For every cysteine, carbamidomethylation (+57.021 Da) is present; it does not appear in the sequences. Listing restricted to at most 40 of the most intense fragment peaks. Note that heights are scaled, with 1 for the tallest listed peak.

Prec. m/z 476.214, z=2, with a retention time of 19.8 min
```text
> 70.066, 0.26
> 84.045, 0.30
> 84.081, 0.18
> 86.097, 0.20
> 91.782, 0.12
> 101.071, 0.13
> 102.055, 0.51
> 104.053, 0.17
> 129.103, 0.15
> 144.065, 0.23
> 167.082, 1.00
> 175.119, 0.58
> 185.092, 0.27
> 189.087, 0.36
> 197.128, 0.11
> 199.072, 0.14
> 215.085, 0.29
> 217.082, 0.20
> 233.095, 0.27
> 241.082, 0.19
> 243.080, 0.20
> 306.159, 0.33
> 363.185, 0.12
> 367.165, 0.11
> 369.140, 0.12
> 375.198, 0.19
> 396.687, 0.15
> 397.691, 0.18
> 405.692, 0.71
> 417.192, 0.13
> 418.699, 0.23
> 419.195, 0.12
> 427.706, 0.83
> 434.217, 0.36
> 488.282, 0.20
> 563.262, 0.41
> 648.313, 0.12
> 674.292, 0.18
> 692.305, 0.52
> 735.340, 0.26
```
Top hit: DTSCLAER
Reliability: almost certain
Formula: C36H62N12O16S
Monoisotopic mass: 950.4127 Da
Cleavages seen: 6 of 7
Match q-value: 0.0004
Protein match: Protein canopy homolog 3 (Cnpy3, Q9DAU1)
Species: Mus musculus
Precursor neutral mass: 950.413 Da
Residues whose order the peaks leave open: A6-E7
Fragment ions:
```text
> 70.066, 0.26 = n/a
> 84.045, 0.30 = imm E-H2O
> 84.081, 0.18 = n/a
> 86.097, 0.20 = imm L/I
> 91.782, 0.12 = n/a
> 101.071, 0.13 = n/a
> 102.055, 0.51 = imm E
> 104.053, 0.17 = n/a
> 129.103, 0.15 = n/a
> 144.065, 0.23 = n/a
> 167.082, 1.00 = n/a
> 175.119, 0.58 = y1
> 185.092, 0.27 = n/a
> 189.087, 0.36 = a2
> 197.128, 0.11 = n/a
> 199.072, 0.14 = b2-H2O
> 215.085, 0.29 = n/a
> 217.082, 0.20 = b2
> 233.095, 0.27 = n/a
> 241.082, 0.19 = n/a
> 243.080, 0.20 = n/a
> 306.159, 0.33 = n/a
> 363.185, 0.12 = n/a
> 367.165, 0.11 = n/a
> 369.140, 0.12 = n/a
> 375.198, 0.19 = y3
> 396.687, 0.15 = n/a
> 397.691, 0.18 = n/a
> 405.692, 0.71 = n/a
> 417.192, 0.13 = n/a
> 418.699, 0.23 = y7++
> 419.195, 0.12 = n/a
> 427.706, 0.83 = n/a
> 434.217, 0.36 = n/a
> 488.282, 0.20 = y4
> 563.262, 0.41 = n/a
> 648.313, 0.12 = y5
> 674.292, 0.18 = n/a
> 692.305, 0.52 = n/a
> 735.340, 0.26 = y6
```

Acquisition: The origin of the sample is Mus musculus. Sample details: material: retina; genotype: wild type; health: healthy; time: postnatal day 38; setting: dark rearing to postnatal day 28, then cyclic light rearing for 9 days; sex: male. The protease used was trypsin. Instrument: Q Exactive (fragmentation by HCD).